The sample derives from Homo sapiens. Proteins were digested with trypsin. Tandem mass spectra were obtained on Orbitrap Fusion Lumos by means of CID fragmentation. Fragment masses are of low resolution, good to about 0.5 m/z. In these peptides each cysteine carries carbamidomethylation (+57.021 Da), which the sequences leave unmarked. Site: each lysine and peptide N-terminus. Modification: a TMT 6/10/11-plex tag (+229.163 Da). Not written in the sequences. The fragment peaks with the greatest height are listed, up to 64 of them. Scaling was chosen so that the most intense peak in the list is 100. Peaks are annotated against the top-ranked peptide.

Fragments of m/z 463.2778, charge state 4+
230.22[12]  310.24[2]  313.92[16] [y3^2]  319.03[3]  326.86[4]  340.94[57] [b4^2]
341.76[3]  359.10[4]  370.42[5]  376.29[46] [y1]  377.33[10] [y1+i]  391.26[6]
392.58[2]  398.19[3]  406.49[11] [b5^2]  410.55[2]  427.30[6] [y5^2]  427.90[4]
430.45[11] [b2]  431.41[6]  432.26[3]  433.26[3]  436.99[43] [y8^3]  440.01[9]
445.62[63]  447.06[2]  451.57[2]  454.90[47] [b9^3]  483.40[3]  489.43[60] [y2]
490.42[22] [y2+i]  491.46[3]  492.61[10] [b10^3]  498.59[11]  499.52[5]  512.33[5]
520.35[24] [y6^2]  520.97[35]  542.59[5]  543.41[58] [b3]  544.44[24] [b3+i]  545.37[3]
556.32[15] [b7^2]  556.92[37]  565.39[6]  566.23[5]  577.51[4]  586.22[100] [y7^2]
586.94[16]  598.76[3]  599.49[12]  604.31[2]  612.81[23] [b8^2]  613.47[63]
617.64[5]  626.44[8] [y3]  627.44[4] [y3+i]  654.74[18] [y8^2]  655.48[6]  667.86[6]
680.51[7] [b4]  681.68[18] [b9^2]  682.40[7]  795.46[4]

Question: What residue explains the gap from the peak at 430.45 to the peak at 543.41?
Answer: They sit 112.96 apart, and that matches leucine or isoleucine (L/I) (residue mass 113.08).

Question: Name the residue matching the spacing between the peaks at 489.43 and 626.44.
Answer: The residue matching the gap of 137.01 is histidine (H), residue mass 137.06.

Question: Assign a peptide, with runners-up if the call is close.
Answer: SLLHMWNLHLK
Confidence: very strong
Other contenders: n/a

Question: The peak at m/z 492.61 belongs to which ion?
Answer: It is b10^3 at m/z 492.61: the first 10 residues (SLLHMWNLHL), charge 3+.

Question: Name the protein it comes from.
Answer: DmX-like protein 1 (DMXL1, Q9Y485), residues 880 to 890.